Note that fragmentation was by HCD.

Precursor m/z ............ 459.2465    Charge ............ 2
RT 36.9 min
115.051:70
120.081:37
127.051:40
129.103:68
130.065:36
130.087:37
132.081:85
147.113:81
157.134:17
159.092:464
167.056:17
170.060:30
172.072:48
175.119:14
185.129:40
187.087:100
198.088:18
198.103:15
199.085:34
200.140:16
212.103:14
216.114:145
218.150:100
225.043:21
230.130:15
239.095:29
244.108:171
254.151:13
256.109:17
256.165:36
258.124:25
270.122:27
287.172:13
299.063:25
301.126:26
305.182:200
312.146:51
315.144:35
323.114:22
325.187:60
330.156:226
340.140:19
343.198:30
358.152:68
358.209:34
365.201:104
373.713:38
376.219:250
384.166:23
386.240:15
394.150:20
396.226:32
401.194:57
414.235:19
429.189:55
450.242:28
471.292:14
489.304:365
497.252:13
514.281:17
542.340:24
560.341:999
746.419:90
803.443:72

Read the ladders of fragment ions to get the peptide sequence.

Precursor m/z 459.2465, charge 2+, neutral mass 916.478 Da.

The y-ion series, read from the C-terminus, with a start of 19.018 (water plus a proton):
y1 147.113: +128.095 = K
y2 218.150: +71.037 = A
y3 305.182: +87.032 = S
y4 376.219: +71.037 = A
y5 489.304: +113.085 = L/I
y6 560.341: +71.037 = A
y7 746.419: +186.078 = W
y8 803.443: +57.024 = G
Interval from the last y ion to the full peptide (MH+): 114.04 = a mass that would fit N, or G + G

b series, reading in from the N-terminus, initial value a proton (1.007):
b ion 115.051: +114.044 = a mass that would fit N, or G + G
b ion 172.072: +57.021 = G
b ion 358.152: +186.080 = W
b ion 429.189: +71.037 = A

So far the sequence reads <gap 114.044>GWALASAK, with masses in place of the unread parts. L is written for L/I.

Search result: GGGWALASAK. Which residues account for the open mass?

114.044 = GG (calculated 114.043)
Its calculated mass is 916.477 Da, and the precursor gives 916.478.

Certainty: almost certain
Assignments:
147.113	y1
218.150	y2
305.182	y3
376.219	y4
489.304	y5
560.341	y6
746.419	y7
373.713	y7^2
803.443	y8
115.051	b2
172.072	b3
358.152	b4
429.189	b5
129.103	y1-18
130.087	y1-17
200.140	y2-18
287.172	y3-18
358.209	y4-18
471.292	y5-18
365.201	y7-17^2
340.140	b4-18
330.156	a4
401.194	a5
450.242	precursor-18^2
157.134	internal-AL-28
185.129	internal-AL
216.114	internal-GW-28
230.130	internal-WA-28
244.108	internal-GW
256.165	internal-ALA
258.124	internal-WA
315.144	internal-GWA
343.198	internal-ALAS
159.092	immonium W